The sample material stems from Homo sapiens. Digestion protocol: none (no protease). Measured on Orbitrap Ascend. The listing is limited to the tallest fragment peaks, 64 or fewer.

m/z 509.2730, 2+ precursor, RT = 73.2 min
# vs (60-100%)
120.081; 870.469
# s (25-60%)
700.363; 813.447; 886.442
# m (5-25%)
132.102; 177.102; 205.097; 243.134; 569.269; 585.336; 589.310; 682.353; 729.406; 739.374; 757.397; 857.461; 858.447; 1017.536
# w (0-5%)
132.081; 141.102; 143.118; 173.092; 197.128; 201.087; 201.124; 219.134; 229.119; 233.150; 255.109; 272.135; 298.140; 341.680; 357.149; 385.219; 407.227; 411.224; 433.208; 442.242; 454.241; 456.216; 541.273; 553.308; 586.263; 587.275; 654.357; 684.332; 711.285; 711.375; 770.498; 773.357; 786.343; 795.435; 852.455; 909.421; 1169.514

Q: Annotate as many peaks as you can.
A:
y1	132.102
y5	585.336
y6	700.363
y7	813.447
y7++	407.227
y8	870.469
b2	205.097
b4	433.208
b5	589.310
b7	757.397
b8	886.442
y2-H2O	243.134
y4-H2O	411.224
y6-H2O	682.353
y6-H2O++	341.680
y7-H2O	795.435
y8-H2O	852.455
a2	177.102
a7	729.406
a8	858.447
p	1017.536
int(AE-CO)	173.092
int(AE)	201.087
int(ID-CO)	201.124
int(ID)	229.119
int(DR)	272.135
int(PAE)	298.140
int(IDR)	385.219
int(GIDR)	442.242
int(RPAE)	454.241
immonium F	120.081

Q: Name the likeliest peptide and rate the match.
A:
1) FGIDRPAEL (prob. 99%)